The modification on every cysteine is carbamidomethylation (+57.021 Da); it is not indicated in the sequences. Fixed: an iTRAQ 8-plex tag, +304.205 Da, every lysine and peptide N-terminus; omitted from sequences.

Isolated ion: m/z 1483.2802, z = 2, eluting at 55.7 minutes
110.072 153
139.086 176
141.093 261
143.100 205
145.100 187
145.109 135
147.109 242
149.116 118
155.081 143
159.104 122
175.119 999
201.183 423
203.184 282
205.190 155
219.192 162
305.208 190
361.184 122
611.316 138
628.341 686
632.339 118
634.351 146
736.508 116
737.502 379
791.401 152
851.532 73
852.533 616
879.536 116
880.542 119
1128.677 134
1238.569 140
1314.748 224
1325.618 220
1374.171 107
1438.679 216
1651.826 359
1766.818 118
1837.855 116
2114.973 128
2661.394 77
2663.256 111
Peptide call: KDLYAN[+0.9840]NVLSGGTTMYPGIADR
Match probability: 0.99
Other candidates: none
PTMs: deamidation on N6
Theoretical neutral mass: 2964.5476 Da
Matched intensity: 57%
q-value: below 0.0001
Observed mass: 2964.546 Da
Residues the ladder does not order: L3-Y4, N7-V8, G11-M15, P17-I19, A20-D21
Peak identities: 155.081 -> int. PG, 175.119 -> y1, 305.208 -> whole tag, 361.184 -> y3, 611.316 -> y6-NH3, 628.341 -> y6, 737.502 -> b1, 791.401 -> y7, 852.533 -> b2, 1128.677 -> b4, 1238.569 -> y12, 1314.748 -> b6, 1325.618 -> y13, 1438.679 -> y14, 1651.826 -> y16, 1766.818 -> y17, 1837.855 -> y18

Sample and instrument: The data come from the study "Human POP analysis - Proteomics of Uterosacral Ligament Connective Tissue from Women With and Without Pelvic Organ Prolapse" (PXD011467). The biological source of the sample is Homo sapiens. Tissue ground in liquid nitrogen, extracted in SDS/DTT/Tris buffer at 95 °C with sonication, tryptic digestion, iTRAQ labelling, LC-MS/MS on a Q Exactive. Sample conditions: material: uterosacral ligament connective tissue. Proteolytic enzyme: trypsin. Tandem mass spectra were obtained on Q Exactive.